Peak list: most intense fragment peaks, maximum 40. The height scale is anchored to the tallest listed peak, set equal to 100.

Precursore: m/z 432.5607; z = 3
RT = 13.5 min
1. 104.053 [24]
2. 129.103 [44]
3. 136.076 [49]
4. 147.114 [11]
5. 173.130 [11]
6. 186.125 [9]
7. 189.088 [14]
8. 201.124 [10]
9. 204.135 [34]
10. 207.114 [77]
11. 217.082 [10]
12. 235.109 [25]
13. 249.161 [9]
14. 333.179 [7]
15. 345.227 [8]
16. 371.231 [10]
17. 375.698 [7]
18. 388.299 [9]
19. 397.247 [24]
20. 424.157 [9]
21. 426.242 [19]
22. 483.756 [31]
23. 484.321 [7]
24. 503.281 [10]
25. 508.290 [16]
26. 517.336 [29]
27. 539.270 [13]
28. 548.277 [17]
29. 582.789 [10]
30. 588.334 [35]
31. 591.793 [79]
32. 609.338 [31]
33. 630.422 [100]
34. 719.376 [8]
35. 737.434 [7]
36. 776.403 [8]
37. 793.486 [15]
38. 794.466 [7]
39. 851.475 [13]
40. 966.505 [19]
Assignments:
m/z 345.23: y3+ +LGR
m/z 508.29: y4+ +Y
m/z 609.34: y5+ +T
m/z 737.43: y6+ +K
m/z 851.48: y8+ +GG
m/z 426.24: y8++
m/z 966.51: y9+ +N[+0.9840]
m/z 483.76: y9++
m/z 548.28: y10++ +E
m/z 591.79: y11++ +S
m/z 201.12: b2+ +IS
m/z 539.27: y10-H2O++
m/z 582.79: y11-H2O++
m/z 173.13: a2+
m/z 136.08: imm Y
Possible peptides:
#1 ISEN[+0.9840]GGKTYLGR (confidence 99%)
PTMs: deamidation on N4
Chemical formula: C55H90N16O20
Calculated mass: 1294.6517 Da
Share of listed intensity explained: 38%
Source protein: 2-isopropylmalate synthase (leuA, A0A1M6E579)
Position in protein: 467-478
Stretches of unproven order: L10-R12

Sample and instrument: The analysed material came from Desulfofundulus sp. TPOSR. The sample: strain: TPOSR (DSM 110707); genome: GCF_011393055.1; material: cells; treatment: methanol (20 mM) as electron donor; time: mid-exponential phase. Digested with trypsin. Instrument: Orbitrap Exploris 480 (fragmentation by HCD).